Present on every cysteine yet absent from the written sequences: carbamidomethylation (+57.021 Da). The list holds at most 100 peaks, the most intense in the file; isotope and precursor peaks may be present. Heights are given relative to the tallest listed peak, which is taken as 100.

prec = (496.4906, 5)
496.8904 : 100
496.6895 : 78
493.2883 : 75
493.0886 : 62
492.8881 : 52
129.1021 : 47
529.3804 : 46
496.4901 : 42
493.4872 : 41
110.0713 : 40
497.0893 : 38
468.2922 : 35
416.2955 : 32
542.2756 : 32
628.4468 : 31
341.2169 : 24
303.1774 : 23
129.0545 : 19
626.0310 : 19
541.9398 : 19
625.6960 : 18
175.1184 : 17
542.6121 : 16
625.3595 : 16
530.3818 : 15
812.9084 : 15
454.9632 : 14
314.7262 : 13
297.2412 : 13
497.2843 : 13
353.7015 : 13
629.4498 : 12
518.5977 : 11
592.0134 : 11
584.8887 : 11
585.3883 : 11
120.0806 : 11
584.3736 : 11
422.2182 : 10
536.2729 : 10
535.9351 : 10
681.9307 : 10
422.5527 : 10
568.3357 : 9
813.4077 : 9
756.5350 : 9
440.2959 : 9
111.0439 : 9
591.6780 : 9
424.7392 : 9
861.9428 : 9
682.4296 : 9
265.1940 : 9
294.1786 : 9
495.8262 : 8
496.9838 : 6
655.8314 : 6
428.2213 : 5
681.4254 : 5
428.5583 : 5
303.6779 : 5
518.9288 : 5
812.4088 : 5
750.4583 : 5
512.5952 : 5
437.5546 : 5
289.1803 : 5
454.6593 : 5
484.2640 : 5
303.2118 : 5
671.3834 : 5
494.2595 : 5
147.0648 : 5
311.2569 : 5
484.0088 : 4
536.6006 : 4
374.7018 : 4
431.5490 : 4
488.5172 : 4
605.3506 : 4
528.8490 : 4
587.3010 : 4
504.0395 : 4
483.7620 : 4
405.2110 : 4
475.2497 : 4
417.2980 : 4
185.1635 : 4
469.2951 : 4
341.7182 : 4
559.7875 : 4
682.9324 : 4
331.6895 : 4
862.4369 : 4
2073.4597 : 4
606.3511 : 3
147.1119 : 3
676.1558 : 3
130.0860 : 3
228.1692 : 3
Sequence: RTPLHTAAMHGHLEAVKVLLKR
Match confidence: 0.99
Modified residues: none
Elemental formula: C110H188N36O27S
Mass error: +0.0 ppm
Cleavages seen: 16 of 21
Protein match: Ankyrin repeat domain-containing protein 16 (ANKRD16, Q6P6B7)
Protein positions: 172-193
Neutral mass: 2477.417 Da
Peak labels: 496.8904: prec^5 M+2 | 496.6895: prec^5 M+1 | 493.2883: prec-NH3^5 M+1 | 493.0886: prec-NH3^5 | 492.8881: prec-H2O^5 | 529.3804: y_4 | 496.4901: prec^5 | 493.4872: prec-NH3^5 M+2 | 110.0713: imm H | 497.0893: prec^5 M+3 | 468.2922: b_4 | 416.2955: y_3 | 542.2756: b_15^3 M+1 | 628.4468: y_5 | 303.1774: b_5^2 | 626.0310: y_17^3 M+2 | 541.9398: b_15^3 | 625.6960: y_17^3 M+1 | 175.1184: y_1 | 542.6121: b_15^3 M+2 | 625.3595: y_17^3 | 530.3818: y_4 M+1 | 314.7262: y_5^2 | 353.7015: b_6^2 | 629.4498: y_5 M+1 | 592.0134: y_16^3 M+1 | 584.8887: y_10^2 | 585.3883: y_10^2 M+1 | 681.9307: y_12^2 | 756.5350: y_6 | 440.2959: a_4 | 591.6780: y_16^3 | 424.7392: b_8^2 | 861.9428: b_16^2 | 682.4296: y_12^2 M+1 | 265.1940: y_4^2 | 655.8314: b_12^2 | 303.6779: b_5^2 M+1 | 812.4088: b_15^2 | 750.4583: y_13^2 | 437.5546: b_12^3 | 303.2118: y_2 | 605.3506: b_5 | 587.3010: b_11^2 | 475.2497: b_13^3 | 417.2980: y_3 M+1 | 469.2951: b_4 M+1 | 682.9324: y_12^2 M+2 | 862.4369: b_16^2 M+1 | 228.1692: int(VK)

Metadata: Material from Homo sapiens was analysed. Digestion of the proteins employed trypsin. For these spectra the fragmentation method was HCD.